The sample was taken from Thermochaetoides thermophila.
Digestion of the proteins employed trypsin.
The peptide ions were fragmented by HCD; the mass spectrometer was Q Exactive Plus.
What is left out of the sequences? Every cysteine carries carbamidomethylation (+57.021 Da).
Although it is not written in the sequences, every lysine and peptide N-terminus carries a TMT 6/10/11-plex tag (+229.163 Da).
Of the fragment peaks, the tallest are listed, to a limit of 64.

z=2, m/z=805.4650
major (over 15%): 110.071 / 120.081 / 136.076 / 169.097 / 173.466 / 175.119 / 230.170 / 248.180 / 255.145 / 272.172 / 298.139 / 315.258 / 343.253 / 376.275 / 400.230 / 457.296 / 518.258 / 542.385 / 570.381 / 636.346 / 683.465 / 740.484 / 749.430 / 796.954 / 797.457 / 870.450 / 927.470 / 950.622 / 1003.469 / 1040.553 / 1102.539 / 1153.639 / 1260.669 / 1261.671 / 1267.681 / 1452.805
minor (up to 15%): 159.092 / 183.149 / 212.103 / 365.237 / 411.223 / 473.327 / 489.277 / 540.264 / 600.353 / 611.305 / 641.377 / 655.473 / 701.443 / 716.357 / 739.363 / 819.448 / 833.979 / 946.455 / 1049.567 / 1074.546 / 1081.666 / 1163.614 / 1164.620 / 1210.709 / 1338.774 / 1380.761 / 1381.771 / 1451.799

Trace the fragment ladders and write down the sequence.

Precursor record: m/z 805.4650 | charge 2+ | neutral mass 1608.915 Da.

Beginning at water plus a proton (19.018), read the y ions from the C-terminus:
y1 175.119: +156.101 = R
y2 272.172: +97.053 = P
y3 400.230: +128.058 = Q
y(n) 870.450: +470.220 = residues left unassigned
y(n) 927.470: +57.020 = G
y(n) 1040.553: +113.083 = L/I
y(n) 1153.639: +113.086 = L/I
y(n) 1267.681: +114.042 = N
From the last y ion up to MH+: 342.24 = L/I with the terminal +229.16

We read the b series from the N-terminus, starting from a proton (1.007):
b1 343.253: +342.246 = L/I with the terminal +229.16
b2 457.296: +114.043 = N
b3 570.381: +113.085 = L/I
b4 683.465: +113.084 = L/I
b5 740.484: +57.019 = G
b7 950.622: +210.138 = a gap, perhaps L/I + P
b8 1081.666: +131.044 = M
b9 1210.709: +129.043 = E
b10 1338.774: +128.065 = Q
From the last b ion to the whole peptide (MH+, less water): 253.14 = a gap, perhaps P + R

The steps fix LNLLG(210.138 Da)MEQPR, where a mass stands for residues that they leave open. L stands for leucine or isoleucine, which have the same mass.

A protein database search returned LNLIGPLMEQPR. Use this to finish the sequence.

Gap 210.138 -> PL (210.137)
Whole peptide: calculated 1608.922 Da, measured 1608.915.

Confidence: 99%
Fragment ions:
175.119 y1
230.170 intact tag
255.145 y2-NH3
272.172 y2
315.258 a1
343.253 b1
400.230 y3
457.296 b2
542.385 a3
570.381 b3
655.473 a4
683.465 b4
740.484 b5
796.954 p-NH3^2
797.457 p-NH3^2 13C
870.450 y7
927.470 y8
950.622 b7
1040.553 y9
1081.666 b8
1153.639 y10
1210.709 b9
1267.681 y11
1338.774 b10